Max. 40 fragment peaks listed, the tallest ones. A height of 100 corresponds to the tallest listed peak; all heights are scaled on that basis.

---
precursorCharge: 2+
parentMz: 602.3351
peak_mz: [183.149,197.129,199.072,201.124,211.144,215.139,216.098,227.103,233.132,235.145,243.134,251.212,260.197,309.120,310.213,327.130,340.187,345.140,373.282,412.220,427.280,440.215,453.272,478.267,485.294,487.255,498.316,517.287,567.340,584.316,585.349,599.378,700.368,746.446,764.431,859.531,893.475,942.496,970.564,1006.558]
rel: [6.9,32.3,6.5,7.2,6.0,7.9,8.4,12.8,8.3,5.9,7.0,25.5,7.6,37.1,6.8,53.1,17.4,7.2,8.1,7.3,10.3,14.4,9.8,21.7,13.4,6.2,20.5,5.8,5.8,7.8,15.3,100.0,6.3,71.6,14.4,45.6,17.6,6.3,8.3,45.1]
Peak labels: 260.197 (y2+); 373.282 (y3+); 599.378 (y5+); 746.446 (y6+); 859.531 (y7+); 345.140 (b3+); 485.294 (y4-NH3+); 970.564 (y8-NH3+); 199.072 (b2-H2O+); 327.130 (b3-H2O+); 440.215 (b4-H2O+); 215.139 (EL-CO internal); 216.098 (SQ internal); 227.103 (PE internal); 243.134 (EL internal); 340.187 (PEL internal); 453.272 (PELL internal); 487.255 (LFPE internal)
Candidate peptides: {"ESQLFPELLK": 0.99}
Mods: none; Protein match: Probable DNA-binding protein SNT1 (SNT1, P25357); Residues: 896-905

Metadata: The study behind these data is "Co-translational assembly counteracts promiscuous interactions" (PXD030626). Origin (species): Saccharomyces cerevisiae. The protein sample was treated with trypsin for digestion. MS used: Orbitrap Fusion Lumos. Multiply charged fragments may be listed at their singly charged m/z, since the data were charge-deconvoluted.